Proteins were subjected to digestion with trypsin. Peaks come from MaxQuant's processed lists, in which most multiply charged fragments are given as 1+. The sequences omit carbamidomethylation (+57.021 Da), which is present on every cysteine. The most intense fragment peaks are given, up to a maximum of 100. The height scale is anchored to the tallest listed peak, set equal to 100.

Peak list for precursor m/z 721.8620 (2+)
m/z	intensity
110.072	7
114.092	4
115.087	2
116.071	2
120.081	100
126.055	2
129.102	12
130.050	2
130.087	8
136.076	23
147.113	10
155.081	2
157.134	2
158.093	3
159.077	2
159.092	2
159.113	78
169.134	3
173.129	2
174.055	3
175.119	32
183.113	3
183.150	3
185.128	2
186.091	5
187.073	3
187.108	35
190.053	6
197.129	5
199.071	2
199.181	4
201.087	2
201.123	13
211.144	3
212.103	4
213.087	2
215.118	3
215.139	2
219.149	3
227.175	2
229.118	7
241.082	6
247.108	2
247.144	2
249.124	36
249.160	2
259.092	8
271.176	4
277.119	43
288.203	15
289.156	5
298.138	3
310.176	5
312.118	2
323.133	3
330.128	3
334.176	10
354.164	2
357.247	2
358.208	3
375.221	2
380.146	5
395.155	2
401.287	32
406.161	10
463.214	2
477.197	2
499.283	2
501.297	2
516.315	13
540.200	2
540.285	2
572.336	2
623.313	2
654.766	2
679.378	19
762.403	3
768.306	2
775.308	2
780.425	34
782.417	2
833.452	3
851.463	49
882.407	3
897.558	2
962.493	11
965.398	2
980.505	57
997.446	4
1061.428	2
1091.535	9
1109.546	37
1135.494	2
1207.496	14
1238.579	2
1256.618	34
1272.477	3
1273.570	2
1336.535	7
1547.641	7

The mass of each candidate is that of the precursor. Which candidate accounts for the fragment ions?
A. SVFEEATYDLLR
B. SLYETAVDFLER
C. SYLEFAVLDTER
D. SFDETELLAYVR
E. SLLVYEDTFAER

Best fit: A

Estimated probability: 99%
Marked peaks:
120.08 → imm(F)
136.08 → imm(Y)
158.09 → y1-NH3
159.11 → a2
175.12 → y1
187.11 → b2
199.18 → internal LL-CO
201.09 → internal EA
201.12 → internal DL-CO
219.15 → internal VF-CO
227.18 → internal LL
229.12 → internal DL
241.08 → internal EE-H2O
247.14 → internal VF
249.12 → internal FE-CO
259.09 → internal EE
271.18 → y2-NH3
277.12 → internal FE
288.20 → y2
312.12 → internal EEA-H2O
330.13 → internal EEA
334.18 → b3
380.15 → internal TYD
401.29 → y3
406.16 → internal FEE
463.21 → b4
477.20 → internal FEEA
499.28 → y4-NH3
516.32 → y4
679.38 → y5
780.43 → y6
833.45 → y7-H2O
851.46 → y7
962.49 → y8-H2O
980.51 → y8
1091.54 → y9-H2O
1109.55 → y9
1256.62 → y10